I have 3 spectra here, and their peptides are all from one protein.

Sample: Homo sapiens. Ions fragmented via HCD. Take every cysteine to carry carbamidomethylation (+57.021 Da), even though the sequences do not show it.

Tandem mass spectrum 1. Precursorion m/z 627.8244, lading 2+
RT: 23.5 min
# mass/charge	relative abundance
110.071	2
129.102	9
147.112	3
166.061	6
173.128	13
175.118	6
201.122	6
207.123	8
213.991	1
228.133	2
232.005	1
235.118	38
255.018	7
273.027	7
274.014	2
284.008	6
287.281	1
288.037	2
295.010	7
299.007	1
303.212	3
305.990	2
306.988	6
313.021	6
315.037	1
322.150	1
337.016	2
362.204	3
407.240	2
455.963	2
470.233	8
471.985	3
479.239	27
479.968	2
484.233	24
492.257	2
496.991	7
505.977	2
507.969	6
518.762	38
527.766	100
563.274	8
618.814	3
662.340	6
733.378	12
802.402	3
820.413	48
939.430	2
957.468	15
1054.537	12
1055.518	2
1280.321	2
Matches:
  SLPHSAVSNAGSK 99%
Peak assignments:
y1: 147.112
y4: 362.204
y6: 563.274
y7: 662.340
y8: 733.378
y9: 820.413
y10: 957.468
y10²⁺: 479.239
y11: 1054.537
y11²⁺: 527.766
b2: 201.122
y1-H2O: 129.102
y9-H2O: 802.402
y10-H2O²⁺: 470.233
y11-H2O²⁺: 518.762
a2: 173.128
precursor-H2O²⁺: 618.814
int(PH-CO): 207.123
int(PH): 235.118
int(PHS): 322.150
int(PHSAV): 492.257
imm H: 110.071

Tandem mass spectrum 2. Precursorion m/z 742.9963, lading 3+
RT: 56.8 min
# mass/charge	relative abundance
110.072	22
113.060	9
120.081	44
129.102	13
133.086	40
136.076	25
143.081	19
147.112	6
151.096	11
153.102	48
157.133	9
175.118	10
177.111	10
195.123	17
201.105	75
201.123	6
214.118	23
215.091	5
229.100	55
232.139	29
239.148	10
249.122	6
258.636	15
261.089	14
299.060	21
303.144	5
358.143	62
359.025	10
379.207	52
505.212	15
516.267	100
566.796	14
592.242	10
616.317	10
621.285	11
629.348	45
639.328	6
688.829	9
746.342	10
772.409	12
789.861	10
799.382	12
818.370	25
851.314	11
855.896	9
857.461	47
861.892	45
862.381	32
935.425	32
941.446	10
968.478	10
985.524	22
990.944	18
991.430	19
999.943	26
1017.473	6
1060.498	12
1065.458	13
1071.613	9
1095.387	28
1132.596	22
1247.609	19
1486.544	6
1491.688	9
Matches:
  PMEFSGSDEDFQDLLHFGR 99%
Peak assignments:
y1: 175.118
y2: 232.139
y3: 379.207
y4: 516.267
y4²⁺: 258.636
y5: 629.348
y7: 857.461
y8: 985.524
y9: 1132.596
y9²⁺: 566.796
y10: 1247.609
y11²⁺: 688.829
y12: 1491.688
y12²⁺: 746.342
y13²⁺: 789.861
y14²⁺: 818.370
y15²⁺: 861.892
y16²⁺: 935.425
y17²⁺: 999.943
y18²⁺: 1065.458
b2: 229.100
b3: 358.143
b4: 505.212
b5: 592.242
b8: 851.314
b10: 1095.387
y8-NH3: 968.478
y17-H2O²⁺: 990.944
y17-NH3²⁺: 991.430
a2: 201.105
int(ME): 261.089
imm H: 110.072
imm F: 120.081

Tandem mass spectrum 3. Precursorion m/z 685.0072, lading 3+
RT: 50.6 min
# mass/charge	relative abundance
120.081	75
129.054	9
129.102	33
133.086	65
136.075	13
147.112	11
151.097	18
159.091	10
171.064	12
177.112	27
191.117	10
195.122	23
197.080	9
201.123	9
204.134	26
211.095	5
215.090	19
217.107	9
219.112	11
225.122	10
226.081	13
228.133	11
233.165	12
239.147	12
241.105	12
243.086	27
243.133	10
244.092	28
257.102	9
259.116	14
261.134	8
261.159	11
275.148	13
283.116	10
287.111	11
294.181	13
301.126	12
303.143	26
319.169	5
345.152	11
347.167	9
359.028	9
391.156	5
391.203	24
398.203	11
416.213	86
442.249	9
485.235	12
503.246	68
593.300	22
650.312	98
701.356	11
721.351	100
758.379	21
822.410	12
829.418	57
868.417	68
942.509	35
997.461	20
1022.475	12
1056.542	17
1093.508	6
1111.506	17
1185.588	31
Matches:
  KWTVGEGALNEFAFSPDGK 99%
Peak assignments:
y1: 147.112
y2: 204.134
y4: 416.213
y5: 503.246
y6: 650.312
y7: 721.351
y8: 868.417
y9: 997.461
y10: 1111.506
b6: 701.356
b7: 758.379
b8: 829.418
b9: 942.509
b10: 1056.542
b11: 1185.588
b11²⁺: 593.300
y1-H2O: 129.102
y4-H2O: 398.203
y5-H2O: 485.235
int(FA-CO): 191.117
int(TV): 201.123
int(FA): 219.112
int(NE-H2O): 226.081
int(LN): 228.133
int(NE): 244.092
imm F: 120.081
imm W: 159.091

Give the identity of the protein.
WD repeat-containing protein 20 (WDR20, Q8TBZ3).

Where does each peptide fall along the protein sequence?
KWTVGEGALNEFAFSPDGK (215-233), PMEFSGSDEDFQDLLHFGR (324-342), SLPHSAVSNAGSK (434-446).

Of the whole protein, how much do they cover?
Coverage: 51 of 569 residues, 9%.